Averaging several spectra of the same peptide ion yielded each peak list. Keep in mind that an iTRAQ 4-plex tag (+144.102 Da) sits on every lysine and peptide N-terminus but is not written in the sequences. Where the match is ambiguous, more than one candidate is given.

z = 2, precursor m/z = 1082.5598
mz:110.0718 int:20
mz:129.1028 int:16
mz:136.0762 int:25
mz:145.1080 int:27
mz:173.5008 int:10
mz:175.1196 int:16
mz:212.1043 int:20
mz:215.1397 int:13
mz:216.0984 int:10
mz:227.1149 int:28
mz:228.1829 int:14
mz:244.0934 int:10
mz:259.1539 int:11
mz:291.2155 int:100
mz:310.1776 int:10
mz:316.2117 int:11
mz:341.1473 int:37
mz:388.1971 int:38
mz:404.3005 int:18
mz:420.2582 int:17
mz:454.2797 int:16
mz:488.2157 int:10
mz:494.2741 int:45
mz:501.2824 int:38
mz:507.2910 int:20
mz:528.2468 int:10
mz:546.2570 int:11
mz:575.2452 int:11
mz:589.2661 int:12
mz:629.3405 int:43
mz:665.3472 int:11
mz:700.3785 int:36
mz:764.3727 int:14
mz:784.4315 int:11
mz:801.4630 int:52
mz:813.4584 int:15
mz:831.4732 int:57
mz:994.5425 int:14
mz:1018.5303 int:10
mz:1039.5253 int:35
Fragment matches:
- 291.2155: y1 +K
- 420.2582: y2 +E
- 507.2910: y3 +S
- 831.4732: y6 +PNL
- 994.5425: y7 +Y
- 259.1539: b1 +N
- 388.1971: b2 +E
- 501.2824: b3 +I
- 629.3405: b4 +Q
- 700.3785: b5 +A
- 813.4584: b6 +L
- 212.1043: internal-PN
- 216.0984: internal-NE-CO
- 244.0934: internal-NE
- 136.0762: imm. Y
- 145.1080: cleaved tag
Top candidate: NEIQALNNEYPNLSEK
Estimated confidence: 99%
Other candidates: none close
Monoisotopic mass: 2163.1051 Da
Matched intensity: 52%
Bond coverage: 11 of 15
Residues whose order the peaks leave open: N7-E9, P11-L13

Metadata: The origin of the sample is Plasmodium falciparum. The data were collected using HCD fragmentation.